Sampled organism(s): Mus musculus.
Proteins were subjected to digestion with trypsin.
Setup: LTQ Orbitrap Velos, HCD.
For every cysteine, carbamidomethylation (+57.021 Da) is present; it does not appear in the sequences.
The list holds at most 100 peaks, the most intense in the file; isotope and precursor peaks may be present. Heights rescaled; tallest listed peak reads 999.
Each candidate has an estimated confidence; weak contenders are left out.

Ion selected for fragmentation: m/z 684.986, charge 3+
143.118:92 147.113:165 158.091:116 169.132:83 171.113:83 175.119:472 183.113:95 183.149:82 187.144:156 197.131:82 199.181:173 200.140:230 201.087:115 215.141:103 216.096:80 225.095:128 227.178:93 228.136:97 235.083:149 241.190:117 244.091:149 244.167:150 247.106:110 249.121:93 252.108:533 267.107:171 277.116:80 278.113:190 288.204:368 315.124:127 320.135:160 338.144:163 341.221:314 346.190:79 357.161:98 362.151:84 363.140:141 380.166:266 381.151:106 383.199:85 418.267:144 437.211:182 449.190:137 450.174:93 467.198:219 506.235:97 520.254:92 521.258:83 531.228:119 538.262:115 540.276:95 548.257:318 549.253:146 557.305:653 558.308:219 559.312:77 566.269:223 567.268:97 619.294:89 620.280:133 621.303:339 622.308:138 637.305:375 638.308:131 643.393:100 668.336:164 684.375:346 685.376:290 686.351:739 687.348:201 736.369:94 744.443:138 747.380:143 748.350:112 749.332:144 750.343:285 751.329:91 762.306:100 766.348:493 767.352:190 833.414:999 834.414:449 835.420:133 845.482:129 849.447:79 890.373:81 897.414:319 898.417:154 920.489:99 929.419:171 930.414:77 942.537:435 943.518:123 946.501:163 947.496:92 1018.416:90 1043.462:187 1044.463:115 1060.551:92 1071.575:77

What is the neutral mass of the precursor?
The neutral mass is 2051.936 Da, from (m/z − 1.00728) × 3.

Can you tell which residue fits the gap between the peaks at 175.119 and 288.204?
For a gap of 113.085, the match is leucine or isoleucine (L/I), with residue mass 113.084.

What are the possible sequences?
#1 NHQSVAEYNIFEGM[Oxidation]ELR (confident)

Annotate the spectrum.
  158.091 y1-NH3
  175.119 y1
  225.095 b4-H2O²⁺
  235.083 b2-NH3
  252.108 b2
  288.204 y2
  362.151 b3-H2O
  363.140 b3-NH3
  380.166 b3
  449.190 b4-H2O
  450.174 b4-NH3
  467.198 b4
  538.262 int YNIF
  548.257 b5-H2O
  557.305 y5-CH4SO
  558.308 y5-CH4SO isotope
  559.312 y5-CH4SO 2nd isotope
  566.269 b5
  567.268 b5 isotope
  619.294 b6-H2O
  620.280 b6-NH3
  621.303 y5
  622.308 y5 isotope
  637.305 b6
  638.308 b6 isotope
  686.351 y6-CH4SO
  687.348 y6-CH4SO isotope
  748.350 b7-H2O
  749.332 b7-NH3
  750.343 y6
  766.348 b7
  767.352 b7 isotope
  833.414 y7-CH4SO
  834.414 y7-CH4SO isotope
  835.420 y7-CH4SO 2nd isotope
  897.414 y7
  898.417 y7 isotope
  929.419 b8
  930.414 b8 isotope
  946.501 y8-CH4SO
  1043.462 b9
  1044.463 b9 isotope

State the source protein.
Dihydropyrimidinase-related protein 3 (Dpysl3, Q62188), residues 424 to 440.

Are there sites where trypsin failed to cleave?
There are none.